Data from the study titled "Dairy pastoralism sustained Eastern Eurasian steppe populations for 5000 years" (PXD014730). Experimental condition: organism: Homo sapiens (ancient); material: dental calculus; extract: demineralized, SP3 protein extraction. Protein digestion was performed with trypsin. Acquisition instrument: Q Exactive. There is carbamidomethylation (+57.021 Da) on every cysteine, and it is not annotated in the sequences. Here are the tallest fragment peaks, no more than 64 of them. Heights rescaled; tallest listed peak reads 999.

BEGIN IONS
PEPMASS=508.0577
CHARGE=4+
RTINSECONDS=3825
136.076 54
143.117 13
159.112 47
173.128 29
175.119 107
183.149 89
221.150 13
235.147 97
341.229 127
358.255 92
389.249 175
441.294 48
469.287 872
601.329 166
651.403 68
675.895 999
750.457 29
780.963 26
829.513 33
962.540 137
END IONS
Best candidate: RALQPLPGRVQIVPDLTR
P(correct): 90%
Close rivals: none found
Chemical formula: C90H157N29O24; Calculated monoisotopic mass: 2028.1956 Da; Share of listed intensity explained: 81%; Measured neutral mass: 2028.202 Da; Order not fixed by the main ion series: R1-L3, P5-L6, P7-V13, P14-D15, L16-T17
Fragment ions: 175.12 [y1]; 235.15 [b4^2]; 341.23 [b3]; 389.25 [y3]; 441.29 [a4]; 469.29 [b4]; 601.33 [y5]; 675.90 [y12^2]; 780.96 [y14^2]